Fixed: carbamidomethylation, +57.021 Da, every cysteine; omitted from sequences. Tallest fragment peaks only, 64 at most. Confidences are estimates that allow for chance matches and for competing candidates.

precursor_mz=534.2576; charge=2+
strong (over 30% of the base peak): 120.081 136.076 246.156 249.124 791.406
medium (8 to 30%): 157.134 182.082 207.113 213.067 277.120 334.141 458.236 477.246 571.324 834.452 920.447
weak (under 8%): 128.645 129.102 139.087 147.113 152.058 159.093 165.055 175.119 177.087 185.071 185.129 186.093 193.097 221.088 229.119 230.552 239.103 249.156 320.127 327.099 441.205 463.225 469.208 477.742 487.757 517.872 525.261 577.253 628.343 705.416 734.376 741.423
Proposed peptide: FEGYLPDAR
Conf.: strong
Other possibilities: none close
Modifications: none
Formula: C49H70N12O15
Monoisotopic mass: 1066.5084 Da
Backbone bonds with an ion: 7 of 8
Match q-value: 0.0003
Protein match: DNA, SC010 (AO090010000486, Q2TWN6)
Position in protein: 385-393
Taxon: Aspergillus oryzae
Observed mass: 1066.501 Da
Order not shown by the fragments: P6-D7
Explained peaks: 136.076 -> Y immonium, 120.081 -> F immonium, 791.406 -> y(7), 249.124 -> a(2), 246.156 -> y(2), 458.236 -> y(4), 277.120 -> b(2), 571.324 -> y(5), 334.141 -> b(3), 920.447 -> y(8), 734.376 -> y(6), 441.205 -> y(4)-NH3, 175.119 -> y(1), 525.261 -> parent-H2O^2+

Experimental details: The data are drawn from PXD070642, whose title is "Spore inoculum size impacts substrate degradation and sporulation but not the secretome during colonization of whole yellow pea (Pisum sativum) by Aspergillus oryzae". The study covers Lathyrus oleraceus and Aspergillus oryzae RIB40. Sample conditions: material: aqueous extract of colonized pea; time: 7 days; medium: whole yellow pea (solid-state fermentation). The peptides result from digestion with trypsin. The data come from Orbitrap Exploris 480.